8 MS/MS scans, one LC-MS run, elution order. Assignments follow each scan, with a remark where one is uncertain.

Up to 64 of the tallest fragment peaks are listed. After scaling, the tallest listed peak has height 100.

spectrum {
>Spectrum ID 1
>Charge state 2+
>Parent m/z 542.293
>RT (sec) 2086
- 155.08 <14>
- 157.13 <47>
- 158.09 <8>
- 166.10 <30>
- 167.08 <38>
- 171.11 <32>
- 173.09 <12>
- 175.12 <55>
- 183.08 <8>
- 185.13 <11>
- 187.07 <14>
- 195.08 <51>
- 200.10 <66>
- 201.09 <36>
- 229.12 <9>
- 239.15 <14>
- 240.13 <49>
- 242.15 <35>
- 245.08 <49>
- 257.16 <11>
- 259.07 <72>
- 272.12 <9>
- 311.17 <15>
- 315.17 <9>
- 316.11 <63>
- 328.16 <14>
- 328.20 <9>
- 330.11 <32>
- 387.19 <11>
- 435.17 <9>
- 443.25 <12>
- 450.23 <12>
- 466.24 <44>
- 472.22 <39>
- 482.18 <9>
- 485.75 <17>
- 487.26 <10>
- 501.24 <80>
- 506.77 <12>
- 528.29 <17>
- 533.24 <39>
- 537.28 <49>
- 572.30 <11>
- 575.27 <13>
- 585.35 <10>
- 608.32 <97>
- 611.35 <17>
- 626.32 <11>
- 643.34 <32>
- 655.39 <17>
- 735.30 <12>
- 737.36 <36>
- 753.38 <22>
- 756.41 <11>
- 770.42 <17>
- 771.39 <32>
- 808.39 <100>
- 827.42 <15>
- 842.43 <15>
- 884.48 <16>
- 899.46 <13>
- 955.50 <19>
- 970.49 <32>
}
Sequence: no reliable match
Several fragments fit a peptide of similar m/z: QM[Oxidation]AEAAGFSR, 2+, precursor 542.25. Ions: y1 at 175.12, y4 at 466.24, y5 at 537.28, y6 at 608.32, y7 at 737.36, y8 at 808.39

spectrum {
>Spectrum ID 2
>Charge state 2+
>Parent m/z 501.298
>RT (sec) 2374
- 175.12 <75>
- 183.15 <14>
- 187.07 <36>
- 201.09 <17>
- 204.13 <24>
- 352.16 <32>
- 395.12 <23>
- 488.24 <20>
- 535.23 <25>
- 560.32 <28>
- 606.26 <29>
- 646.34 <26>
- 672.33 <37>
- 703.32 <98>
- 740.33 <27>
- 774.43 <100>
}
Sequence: no confident match

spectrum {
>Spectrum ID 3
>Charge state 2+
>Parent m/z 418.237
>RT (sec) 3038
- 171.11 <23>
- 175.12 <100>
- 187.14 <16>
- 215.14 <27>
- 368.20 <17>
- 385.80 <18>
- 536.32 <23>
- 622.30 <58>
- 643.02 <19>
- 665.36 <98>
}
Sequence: AVEVVYR (0.75) or anything else (0.25)
What each peak is: y1 at 175.12, y4 at 536.32, y5 at 665.36, b2 at 171.11

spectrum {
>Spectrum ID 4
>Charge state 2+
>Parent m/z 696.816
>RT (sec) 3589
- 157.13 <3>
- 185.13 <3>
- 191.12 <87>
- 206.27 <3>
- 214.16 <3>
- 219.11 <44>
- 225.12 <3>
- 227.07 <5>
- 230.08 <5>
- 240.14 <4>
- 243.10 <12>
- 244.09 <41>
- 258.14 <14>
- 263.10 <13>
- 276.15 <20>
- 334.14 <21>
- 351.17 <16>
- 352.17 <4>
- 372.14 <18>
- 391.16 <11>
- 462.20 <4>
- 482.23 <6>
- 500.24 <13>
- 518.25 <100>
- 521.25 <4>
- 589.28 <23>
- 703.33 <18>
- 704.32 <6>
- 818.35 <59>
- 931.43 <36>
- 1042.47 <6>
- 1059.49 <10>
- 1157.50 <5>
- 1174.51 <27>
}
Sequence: not identified

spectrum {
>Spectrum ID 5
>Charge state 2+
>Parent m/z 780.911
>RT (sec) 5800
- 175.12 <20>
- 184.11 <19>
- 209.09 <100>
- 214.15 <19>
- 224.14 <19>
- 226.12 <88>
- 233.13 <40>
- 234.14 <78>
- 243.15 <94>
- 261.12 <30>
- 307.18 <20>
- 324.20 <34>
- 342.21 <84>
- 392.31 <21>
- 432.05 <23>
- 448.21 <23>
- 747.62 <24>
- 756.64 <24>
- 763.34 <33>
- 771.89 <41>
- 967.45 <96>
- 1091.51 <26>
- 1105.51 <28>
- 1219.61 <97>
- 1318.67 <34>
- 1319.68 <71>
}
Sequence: NKVTDEEIAEVVSK (0.60) or anything else (0.40)
What each peak is: y2 at 234.14, y11 at 1219.61, y12 at 1318.67, b2 at 243.15, b3 at 342.21, b2-17 at 226.12, b3-18 at 324.20

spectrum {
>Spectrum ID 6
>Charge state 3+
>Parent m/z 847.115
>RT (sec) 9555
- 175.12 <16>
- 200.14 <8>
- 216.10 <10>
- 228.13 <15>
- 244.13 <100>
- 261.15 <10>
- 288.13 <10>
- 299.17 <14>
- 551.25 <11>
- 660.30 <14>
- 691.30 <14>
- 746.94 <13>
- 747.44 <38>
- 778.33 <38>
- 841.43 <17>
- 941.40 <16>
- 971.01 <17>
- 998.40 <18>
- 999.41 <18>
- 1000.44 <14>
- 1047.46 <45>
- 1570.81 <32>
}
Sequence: not identified

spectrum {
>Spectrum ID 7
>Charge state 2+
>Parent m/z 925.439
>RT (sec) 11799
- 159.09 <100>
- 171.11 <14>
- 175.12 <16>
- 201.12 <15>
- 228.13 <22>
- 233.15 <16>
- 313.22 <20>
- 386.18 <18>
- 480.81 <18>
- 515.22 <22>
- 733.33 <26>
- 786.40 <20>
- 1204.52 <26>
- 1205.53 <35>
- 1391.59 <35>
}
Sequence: TFHEAFGGLDEWLGGLT (0.90)
Modified residues: none | Matched intensity: 69% | Bonds covered: 5 of 16 | Protein: 5'-nucleotidase SurE (surE, Q9HY05) | Order not shown by the fragments: T1-H3, A5-F6, G7-E11, W12-G15, L16-T17
What each peak is: y2 at 233.15, b3 at 386.18, b4 at 515.22, b6 at 733.33, b11 at 1204.52, int(GL) at 171.11, int(GGL) at 228.13, imm(W) at 159.09, b11 isotope at 1205.53

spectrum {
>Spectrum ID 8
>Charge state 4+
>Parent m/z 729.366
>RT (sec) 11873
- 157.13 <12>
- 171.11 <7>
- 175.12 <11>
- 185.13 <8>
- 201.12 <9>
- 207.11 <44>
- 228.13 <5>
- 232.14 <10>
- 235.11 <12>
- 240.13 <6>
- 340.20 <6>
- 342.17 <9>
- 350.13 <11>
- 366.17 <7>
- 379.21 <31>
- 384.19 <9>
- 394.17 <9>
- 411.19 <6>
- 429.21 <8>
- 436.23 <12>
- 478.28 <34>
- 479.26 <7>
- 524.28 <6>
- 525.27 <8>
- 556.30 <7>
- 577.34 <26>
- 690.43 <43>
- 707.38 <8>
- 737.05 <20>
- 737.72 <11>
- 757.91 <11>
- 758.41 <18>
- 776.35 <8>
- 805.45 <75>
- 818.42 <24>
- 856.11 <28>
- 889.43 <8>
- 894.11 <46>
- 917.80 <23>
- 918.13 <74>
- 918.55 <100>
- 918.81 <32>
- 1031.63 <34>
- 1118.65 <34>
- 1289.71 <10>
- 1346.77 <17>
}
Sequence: unidentified

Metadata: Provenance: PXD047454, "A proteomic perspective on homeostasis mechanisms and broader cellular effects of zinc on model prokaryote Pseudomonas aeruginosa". Source species: Pseudomonas aeruginosa PAO1. The sample: material: cells; medium: M9 minimal medium; time: 16 h (mid-log phase). Peptides were generated by digestion with trypsin. Acquisition instrument: Q Exactive.